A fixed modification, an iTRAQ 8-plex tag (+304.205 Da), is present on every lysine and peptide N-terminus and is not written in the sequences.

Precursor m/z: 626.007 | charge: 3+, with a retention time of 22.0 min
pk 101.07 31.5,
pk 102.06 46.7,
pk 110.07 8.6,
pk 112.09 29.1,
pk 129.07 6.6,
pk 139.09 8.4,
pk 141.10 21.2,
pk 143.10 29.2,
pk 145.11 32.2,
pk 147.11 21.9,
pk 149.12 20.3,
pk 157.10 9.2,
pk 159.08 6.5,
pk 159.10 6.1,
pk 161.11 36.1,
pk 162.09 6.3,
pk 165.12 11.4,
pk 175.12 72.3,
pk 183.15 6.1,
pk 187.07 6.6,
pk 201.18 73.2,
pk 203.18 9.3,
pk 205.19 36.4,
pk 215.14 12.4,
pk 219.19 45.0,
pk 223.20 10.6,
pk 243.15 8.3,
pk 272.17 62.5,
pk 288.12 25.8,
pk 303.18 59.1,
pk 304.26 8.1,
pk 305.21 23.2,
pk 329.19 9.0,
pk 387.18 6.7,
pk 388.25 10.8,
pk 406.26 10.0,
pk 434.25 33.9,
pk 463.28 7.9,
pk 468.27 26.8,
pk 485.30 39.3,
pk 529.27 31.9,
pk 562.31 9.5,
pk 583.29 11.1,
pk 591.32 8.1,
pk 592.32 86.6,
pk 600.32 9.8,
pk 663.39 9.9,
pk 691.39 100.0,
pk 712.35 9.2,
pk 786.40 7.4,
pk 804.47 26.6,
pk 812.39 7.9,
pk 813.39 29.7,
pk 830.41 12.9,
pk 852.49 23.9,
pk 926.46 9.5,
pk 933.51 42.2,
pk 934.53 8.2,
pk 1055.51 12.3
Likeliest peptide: TGEVIELTEDGRPR
Certainty: 99%
Alternative assignments: none
PTMs: only the fixed ones
Calculated monoisotopic mass: 1875.0005 Da
Share of listed intensity explained: 51%
Bonds covered: 11 of 13
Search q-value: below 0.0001
From protein: Solute carrier family 17 member 6b (A0A3Q1F0K8)
Protein positions: 33-46
Protein's organism: Acanthochromis polyacanthus
Labelled peaks: 102.06 imm E, 112.09 imm R-NH3, 159.08 int. GE-CO, 175.12 y1, 187.07 int. GE, 215.14 int. LT, 243.15 y4^2+, 272.17 y2, 305.21 tag ion, 406.26 b1, 463.28 b2, 468.27 y4-NH3, 485.30 y4, 583.29 y5-NH3, 592.32 b3, 600.32 y5, 691.39 b4, 712.35 y6-NH3, 804.47 b5, 812.39 y7-H2O, 813.39 y7-NH3, 830.41 y7, 926.46 y8-NH3, 933.51 b6, 1055.51 y9-NH3

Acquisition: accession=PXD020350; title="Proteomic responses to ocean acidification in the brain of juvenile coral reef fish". Organism(s): Acanthochromis polyacanthus. Conditions of this sample: material: whole brain; time: juvenile, 5 weeks old; extract: protein, tryptic peptides, SCX fractionated; mixed channels: control and elevated CO2 (short-term, long-term, inter-generational) for sensitive and tolerant parental phenotypes. Proteolysis: trypsin. Data acquired on Q Exactive HF.